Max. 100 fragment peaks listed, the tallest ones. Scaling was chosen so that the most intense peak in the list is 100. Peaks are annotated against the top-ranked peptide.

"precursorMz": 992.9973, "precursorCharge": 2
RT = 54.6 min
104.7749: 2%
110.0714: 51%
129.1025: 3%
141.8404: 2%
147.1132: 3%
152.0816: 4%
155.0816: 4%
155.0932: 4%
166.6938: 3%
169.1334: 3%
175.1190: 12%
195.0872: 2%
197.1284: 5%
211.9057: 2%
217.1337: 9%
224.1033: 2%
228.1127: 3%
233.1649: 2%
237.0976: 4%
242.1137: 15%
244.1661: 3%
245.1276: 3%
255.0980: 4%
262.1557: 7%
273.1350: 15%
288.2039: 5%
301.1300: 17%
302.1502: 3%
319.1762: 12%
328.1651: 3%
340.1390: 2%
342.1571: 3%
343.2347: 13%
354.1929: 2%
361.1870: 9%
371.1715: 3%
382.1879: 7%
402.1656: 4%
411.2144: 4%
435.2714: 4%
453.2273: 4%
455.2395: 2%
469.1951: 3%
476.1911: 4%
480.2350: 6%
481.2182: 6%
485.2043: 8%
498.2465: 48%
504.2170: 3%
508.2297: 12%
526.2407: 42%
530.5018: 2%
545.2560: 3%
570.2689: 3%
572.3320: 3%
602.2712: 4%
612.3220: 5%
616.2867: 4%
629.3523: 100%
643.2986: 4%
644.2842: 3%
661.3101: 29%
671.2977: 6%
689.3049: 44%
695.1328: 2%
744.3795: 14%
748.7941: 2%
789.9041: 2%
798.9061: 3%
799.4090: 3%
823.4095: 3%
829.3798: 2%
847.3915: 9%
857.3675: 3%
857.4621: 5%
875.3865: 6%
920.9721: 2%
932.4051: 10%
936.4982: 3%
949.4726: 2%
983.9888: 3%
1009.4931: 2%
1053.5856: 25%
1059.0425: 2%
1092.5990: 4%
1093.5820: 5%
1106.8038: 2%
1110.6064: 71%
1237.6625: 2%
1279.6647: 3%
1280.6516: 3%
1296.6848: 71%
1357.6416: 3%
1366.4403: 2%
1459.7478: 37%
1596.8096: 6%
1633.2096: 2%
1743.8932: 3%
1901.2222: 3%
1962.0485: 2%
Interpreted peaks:
175.1190: y1
288.2039: y2
435.2714: y3
572.3320: y4
629.3523: y5
744.3795: y6
857.4621: y7
1053.5856: y9
1110.6064: y10
1296.6848: y11
1459.7478: y12
1596.8096: y13
798.9061: y13^2+
920.9721: y15^2+
949.4726: y16^2+
242.1137: b3
526.2407: b5
689.3049: b6
875.3865: b7
932.4051: b8
612.3220: y5-NH3
1092.5990: y10-H2O
1093.5820: y10-NH3
1279.6647: y11-NH3
789.9041: y13-H2O^2+
224.1033: b3-H2O
371.1715: b4-H2O
508.2297: b5-H2O
671.2977: b6-H2O
857.3675: b7-H2O
498.2465: a5
661.3101: a6
847.3915: a7
983.9888: p-H2O^2+
155.0816: internal-GP
169.1334: internal-PV-CO
195.0872: internal-GH
197.1284: internal-PV
217.1337: internal-PF-CO
245.1276: internal-PF
273.1350: internal-HY-CO
301.1300: internal-HY
302.1502: internal-GPF
342.1571: internal-GHF
382.1879: internal-PFH
455.2395: internal-GHFL
110.0714: Imm-H
799.4090: y13^2+ isotope
Putative peptide: SGPFHYWGPVIDGHFLR (confidence 99%)
Modified residues: none
Molecular formula: C96H129N25O22
Precursor error: +2.8 ppm
Explained intensity: 80%
From protein: Thyroglobulin (TG, P01266)
Protein's organism: Homo sapiens
Stretches of unproven order: P9-V10

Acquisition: The sample analysed here came from Homo sapiens. Recorded for this sample: clinical group: histologically normal; time: adult; material: heart; extract: SDS-PAGE gel protein fractionation; method: gel fractionation, LTQ Orbitrap Velos; fraction: 13. Spectra were acquired by HCD fragmentation.